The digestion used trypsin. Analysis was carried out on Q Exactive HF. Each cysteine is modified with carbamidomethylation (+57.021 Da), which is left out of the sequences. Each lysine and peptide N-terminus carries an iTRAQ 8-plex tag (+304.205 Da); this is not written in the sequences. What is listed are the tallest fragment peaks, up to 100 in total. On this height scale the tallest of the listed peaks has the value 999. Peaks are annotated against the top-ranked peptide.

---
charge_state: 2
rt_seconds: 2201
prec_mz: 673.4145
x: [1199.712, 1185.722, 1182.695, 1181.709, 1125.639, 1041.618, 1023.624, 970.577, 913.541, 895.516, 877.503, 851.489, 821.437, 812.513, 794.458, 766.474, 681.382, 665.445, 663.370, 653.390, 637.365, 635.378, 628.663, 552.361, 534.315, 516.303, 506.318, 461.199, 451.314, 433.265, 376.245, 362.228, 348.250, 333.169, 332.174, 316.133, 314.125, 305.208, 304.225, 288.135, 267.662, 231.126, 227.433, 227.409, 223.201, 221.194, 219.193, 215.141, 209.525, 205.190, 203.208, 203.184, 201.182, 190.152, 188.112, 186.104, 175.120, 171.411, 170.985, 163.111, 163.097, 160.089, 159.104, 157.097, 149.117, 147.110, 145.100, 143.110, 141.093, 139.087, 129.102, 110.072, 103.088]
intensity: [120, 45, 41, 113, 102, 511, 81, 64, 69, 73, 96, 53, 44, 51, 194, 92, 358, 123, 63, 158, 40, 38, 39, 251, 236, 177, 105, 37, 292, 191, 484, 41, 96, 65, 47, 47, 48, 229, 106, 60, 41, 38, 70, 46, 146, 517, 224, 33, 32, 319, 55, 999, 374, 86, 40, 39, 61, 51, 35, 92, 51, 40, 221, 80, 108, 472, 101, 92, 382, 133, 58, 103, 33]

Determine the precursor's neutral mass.
Using (m/z − 1.00728) × 2, the mass is 1344.814 Da.

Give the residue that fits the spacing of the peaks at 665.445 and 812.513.
The spacing comes out at 147.068. That corresponds to phenylalanine (F), residue mass 147.068.

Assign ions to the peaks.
[(451.314, "y1 +K"), (552.361, "y2 +T"), (665.445, "y3 +L"), (812.513, "y4 +F"), (970.577, "y6 +GT"), (376.245, "b1 +A"), (433.265, "b2 +G"), (534.315, "b3 +T"), (681.382, "b4 +F"), (794.458, "b5 +L"), (895.516, "b6 +T"), (516.303, "b3-H2O"), (663.370, "b4-H2O"), (877.503, "b6-H2O"), (348.250, "a1"), (506.318, "a3"), (653.390, "a4"), (766.474, "a5"), (305.208, "intact tag")]

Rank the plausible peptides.
AGTFLTK
Confidence: almost certain